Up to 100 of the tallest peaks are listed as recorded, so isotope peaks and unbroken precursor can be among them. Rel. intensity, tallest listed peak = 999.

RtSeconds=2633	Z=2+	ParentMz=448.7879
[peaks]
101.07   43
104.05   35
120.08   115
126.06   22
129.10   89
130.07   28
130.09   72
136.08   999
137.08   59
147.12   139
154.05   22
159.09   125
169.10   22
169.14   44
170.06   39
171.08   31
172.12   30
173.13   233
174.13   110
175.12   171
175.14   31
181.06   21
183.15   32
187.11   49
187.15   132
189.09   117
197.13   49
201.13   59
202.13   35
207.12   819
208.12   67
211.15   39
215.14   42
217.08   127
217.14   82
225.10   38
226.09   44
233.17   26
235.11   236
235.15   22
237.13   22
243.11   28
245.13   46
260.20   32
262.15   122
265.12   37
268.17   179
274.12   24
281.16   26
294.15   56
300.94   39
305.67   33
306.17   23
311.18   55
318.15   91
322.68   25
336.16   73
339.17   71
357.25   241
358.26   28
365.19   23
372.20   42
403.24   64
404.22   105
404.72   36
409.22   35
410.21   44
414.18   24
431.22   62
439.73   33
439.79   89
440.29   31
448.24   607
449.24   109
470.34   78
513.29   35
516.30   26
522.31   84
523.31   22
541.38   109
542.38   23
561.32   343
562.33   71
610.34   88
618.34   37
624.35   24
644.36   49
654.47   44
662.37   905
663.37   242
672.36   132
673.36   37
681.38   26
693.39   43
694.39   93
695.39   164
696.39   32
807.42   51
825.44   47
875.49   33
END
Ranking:
1. QNIALPLK (prob. 90%)
Modifications: none | Intensity explained: 13% | Order not fixed by the main ion series: Q1-N2
Ion assignments: 101.07 = a1, 129.10 = y1-H2O, 130.09 = y1-NH3, 147.12 = y1, 225.10 = b2-H2O, 226.09 = b2-NH3, 243.11 = b2, 260.20 = y2, 339.17 = b3-NH3, 357.25 = y3, 358.26 = y3 M+1, 409.22 = b4-H2O, 410.21 = b4-NH3, 470.34 = y4, 522.31 = b5-H2O, 523.31 = b5-H2O M+1, 541.38 = y5, 542.38 = y5 M+1, 654.47 = y6

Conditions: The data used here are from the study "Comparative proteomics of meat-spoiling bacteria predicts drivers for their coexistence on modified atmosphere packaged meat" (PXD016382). Conditions of this sample: material: bacterial cells; medium: meat simulation medium; time: exponential growth phase. Enzyme used for proteolysis: trypsin. Acquired on Q Exactive HF-X with HCD.